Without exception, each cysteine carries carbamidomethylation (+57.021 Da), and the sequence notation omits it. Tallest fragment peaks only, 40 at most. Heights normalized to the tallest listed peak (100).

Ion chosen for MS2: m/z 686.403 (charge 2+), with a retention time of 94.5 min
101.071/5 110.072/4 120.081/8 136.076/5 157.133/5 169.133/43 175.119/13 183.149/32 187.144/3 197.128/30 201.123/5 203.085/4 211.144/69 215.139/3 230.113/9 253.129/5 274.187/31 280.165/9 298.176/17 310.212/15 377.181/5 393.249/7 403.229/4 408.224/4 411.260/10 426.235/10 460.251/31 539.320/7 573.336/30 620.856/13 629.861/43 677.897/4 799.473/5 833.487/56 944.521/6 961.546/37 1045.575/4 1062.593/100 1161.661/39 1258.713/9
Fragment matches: {"Imm-Q": 101.071, "Imm-F": 120.081, "PV-CO internal": 169.133, "y1": 175.119, "a2": 183.149, "PV internal": 197.128, "VT internal": 201.123, "b2": 211.144, "TQ internal": 230.113, "y2": 274.187, "PVT-H2O internal": 280.165, "PVT internal": 298.176, "b3": 310.212, "TQF internal": 377.181, "b4-H2O": 393.249, "y3": 403.229, "b4": 411.260, "PVTQ internal": 426.235, "y4": 460.251, "b5": 539.320, "y5": 573.336, "y11-H2O++": 620.856, "y11++": 629.861, "b7": 799.473, "y7": 833.487, "y8-NH3": 944.521, "y8": 961.546, "y9-NH3": 1045.575, "y9": 1062.593, "y10": 1161.661, "y11": 1258.713}
Peptide: LPVTQFLLGEVR
Estimated confidence: 99%
Explained intensity: 95%
Bond coverage: 10 of 11
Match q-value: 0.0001
Source protein: Acyl-CoA synthetase (GL50803_0086511, A0A644F3M5)
Residues: 201-212
Observed mass: 1370.791 Da

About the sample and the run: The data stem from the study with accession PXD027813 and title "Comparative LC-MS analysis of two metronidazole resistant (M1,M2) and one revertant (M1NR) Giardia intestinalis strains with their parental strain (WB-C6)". The biological source of the sample is Giardia lamblia ATCC 50803. Digestion protease: trypsin. The fragmentation method was HCD, and the measurements were made on Q Exactive Plus.